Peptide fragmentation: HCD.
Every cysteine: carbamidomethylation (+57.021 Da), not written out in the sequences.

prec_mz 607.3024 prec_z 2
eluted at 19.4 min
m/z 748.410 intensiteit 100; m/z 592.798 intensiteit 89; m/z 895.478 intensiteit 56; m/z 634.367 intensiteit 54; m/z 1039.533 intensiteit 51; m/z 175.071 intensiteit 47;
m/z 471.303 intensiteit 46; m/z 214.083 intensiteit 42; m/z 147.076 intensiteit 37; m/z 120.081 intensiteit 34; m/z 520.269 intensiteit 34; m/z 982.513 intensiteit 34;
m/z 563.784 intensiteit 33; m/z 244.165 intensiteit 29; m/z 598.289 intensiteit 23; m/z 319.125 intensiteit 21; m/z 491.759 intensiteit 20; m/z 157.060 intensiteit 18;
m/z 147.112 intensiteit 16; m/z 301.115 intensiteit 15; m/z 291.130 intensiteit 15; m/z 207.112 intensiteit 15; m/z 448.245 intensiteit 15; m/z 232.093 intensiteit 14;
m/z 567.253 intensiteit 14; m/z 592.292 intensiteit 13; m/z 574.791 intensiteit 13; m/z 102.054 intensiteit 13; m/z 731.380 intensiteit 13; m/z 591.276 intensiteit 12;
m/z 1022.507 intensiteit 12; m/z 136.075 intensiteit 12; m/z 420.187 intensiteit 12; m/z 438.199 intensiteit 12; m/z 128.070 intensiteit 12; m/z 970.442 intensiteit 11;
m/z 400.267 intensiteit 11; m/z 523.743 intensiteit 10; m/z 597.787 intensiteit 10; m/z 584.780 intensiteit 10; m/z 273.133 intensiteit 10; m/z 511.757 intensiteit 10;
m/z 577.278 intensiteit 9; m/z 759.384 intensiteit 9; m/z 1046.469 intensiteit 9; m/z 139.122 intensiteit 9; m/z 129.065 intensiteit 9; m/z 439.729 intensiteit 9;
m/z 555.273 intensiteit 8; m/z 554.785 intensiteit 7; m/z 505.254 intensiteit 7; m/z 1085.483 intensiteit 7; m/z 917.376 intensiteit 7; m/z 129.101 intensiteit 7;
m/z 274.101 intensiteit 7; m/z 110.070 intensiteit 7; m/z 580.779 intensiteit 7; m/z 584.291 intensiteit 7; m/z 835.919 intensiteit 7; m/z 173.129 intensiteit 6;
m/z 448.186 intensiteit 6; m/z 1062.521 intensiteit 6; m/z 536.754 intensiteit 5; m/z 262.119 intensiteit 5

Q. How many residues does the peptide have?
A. The peptide has 11 residues.

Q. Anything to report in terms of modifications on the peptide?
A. None.

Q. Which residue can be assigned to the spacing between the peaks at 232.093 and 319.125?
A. The residue matching the gap of 87.032 is serine (S), residue mass 87.032.

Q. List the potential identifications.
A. SSGSFNYARPK
Confidence: 99%
Competing matches: none

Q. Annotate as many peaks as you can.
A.
mz,ion
120.081,immonium F
129.101,y1-18
136.075,immonium Y
147.076,a2
147.112,y1
157.060,b2-18
175.071,b2
214.083,b3-18
232.093,b3
244.165,y2
262.119,int(FN)
291.130,a4
301.115,b4-18
319.125,b4
400.267,y3
439.729,y7-17^2+
448.186,b5-18
448.245,y7^2+
471.303,y4
491.759,y8^2+
505.254,int(NYAR)
511.757,y9-17^2+
520.269,y9^2+
554.785,y10-18^2+
555.273,y10-17^2+
563.784,y10^2+
634.367,y5
731.380,y6-17
748.410,y6
895.478,y7
970.442,b9
982.513,y8
1022.507,y9-17
1039.533,y9

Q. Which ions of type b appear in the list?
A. b2, b3, b4 and b9.

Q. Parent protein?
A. Palladin (PALLD, Q8WX93), residues 725 to 735.

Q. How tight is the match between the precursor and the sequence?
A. +1.2 ppm, based on a calculated m/z of 607.3016.

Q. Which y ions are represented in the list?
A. y1, y2, y3, y4, y5, y6, y7, y8, y9 and y10.